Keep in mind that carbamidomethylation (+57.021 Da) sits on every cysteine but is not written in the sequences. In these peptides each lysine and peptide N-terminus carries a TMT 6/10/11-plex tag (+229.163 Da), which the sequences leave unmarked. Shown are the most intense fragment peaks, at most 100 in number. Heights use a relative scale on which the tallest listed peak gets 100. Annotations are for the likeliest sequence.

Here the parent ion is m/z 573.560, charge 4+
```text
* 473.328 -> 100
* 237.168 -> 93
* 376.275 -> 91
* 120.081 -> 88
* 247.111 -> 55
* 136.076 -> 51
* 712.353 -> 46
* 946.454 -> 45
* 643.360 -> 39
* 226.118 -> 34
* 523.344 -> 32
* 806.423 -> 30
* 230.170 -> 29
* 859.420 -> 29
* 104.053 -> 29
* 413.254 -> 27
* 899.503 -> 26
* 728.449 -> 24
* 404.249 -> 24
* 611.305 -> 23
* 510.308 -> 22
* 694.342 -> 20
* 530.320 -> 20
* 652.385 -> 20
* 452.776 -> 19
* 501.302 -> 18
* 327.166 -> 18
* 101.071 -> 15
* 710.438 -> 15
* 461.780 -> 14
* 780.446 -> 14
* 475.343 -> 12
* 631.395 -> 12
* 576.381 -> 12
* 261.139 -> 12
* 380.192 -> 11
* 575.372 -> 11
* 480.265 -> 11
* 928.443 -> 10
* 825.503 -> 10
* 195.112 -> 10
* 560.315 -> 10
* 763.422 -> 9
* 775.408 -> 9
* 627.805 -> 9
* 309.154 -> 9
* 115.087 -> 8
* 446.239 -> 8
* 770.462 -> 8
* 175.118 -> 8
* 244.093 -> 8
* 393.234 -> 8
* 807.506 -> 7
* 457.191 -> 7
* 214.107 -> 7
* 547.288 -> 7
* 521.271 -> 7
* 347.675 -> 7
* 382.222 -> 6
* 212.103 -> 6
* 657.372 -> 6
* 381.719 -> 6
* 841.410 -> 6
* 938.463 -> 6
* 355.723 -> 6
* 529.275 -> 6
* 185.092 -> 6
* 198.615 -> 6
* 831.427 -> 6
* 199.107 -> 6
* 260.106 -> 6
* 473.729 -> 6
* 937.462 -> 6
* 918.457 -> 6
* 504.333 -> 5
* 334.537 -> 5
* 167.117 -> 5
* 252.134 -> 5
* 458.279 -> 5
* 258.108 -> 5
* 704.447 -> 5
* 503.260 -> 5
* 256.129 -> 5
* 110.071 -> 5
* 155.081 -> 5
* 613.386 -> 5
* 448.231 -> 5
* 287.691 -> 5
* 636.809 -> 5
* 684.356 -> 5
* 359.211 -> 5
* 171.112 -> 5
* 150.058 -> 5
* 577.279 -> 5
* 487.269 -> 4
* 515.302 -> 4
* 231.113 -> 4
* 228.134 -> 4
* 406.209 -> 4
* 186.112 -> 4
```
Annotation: {"y_1 +K": 376.28, "y_2 +P": 473.33, "y_2²⁺": 237.17, "y_3²⁺ +T": 287.69, "y_4 +G": 631.40, "y_5 +P": 728.45, "y_6 +P": 825.50, "y_6²⁺": 413.25, "y_7²⁺ +P": 461.78, "y_8²⁺ +P": 510.31, "b_1 +Y": 393.23, "b_2 +S": 480.27, "b_3 +M": 611.31, "b_4 +T": 712.35, "b_5 +F": 859.42, "b_6 +S": 946.45, "y_4-H2O": 613.39, "y_5-H2O": 710.44, "y_5-H2O²⁺": 355.72, "y_6-H2O²⁺": 404.25, "y_7-H2O²⁺": 452.78, "y_8-H2O²⁺": 501.30, "b_4-H2O": 694.34, "b_5-H2O": 841.41, "b_6-H2O": 928.44, "a_4": 684.36, "a_5": 831.43, "a_6": 918.46, "PG internal": 155.08, "PP-CO internal": 167.12, "TP-CO internal": 171.11, "SP internal": 185.09, "PP internal": 195.11, "TP internal": 199.11, "PQ internal": 226.12, "PPG internal": 252.13, "PGT internal": 256.13, "PQT-H2O internal": 309.15, "PQT internal": 327.17, "PPPPG internal": 446.24, "PQTPP internal": 521.27, "PPPPGT internal": 547.29, "Q immonium": 101.07, "M immonium": 104.05, "F immonium": 120.08, "Y immonium": 136.08, "intact tag": 230.17}
Suggested sequence: YSMTFSPQTPPPPGTPK
Estimated confidence: 0.99
Modifications: only the fixed ones
Elemental formula: C100[13C]8H165N21[15N]2O29S
Calculated mass: 2290.2073 Da
Share of listed intensity explained: 66%
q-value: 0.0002
Protein's organism: Oceanidesulfovibrio marinus
Likely interfering peptide: EVGQYMQEFK (3+, m/z 572.97): b_2 458.28, b_3 515.30, y_2 523.34, b_4 643.36, y_3 652.39, y_4 780.45, b_5 806.42, b_6 937.46

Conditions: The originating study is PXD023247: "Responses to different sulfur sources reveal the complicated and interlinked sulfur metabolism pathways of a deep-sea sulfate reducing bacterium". Source species: Oceanidesulfovibrio marinus. Experimental condition: run type: fraction series; strain: CS1; material: cells. Cleavage enzyme: trypsin. Note that the data were acquired on Q Exactive Plus with HCD fragmentation.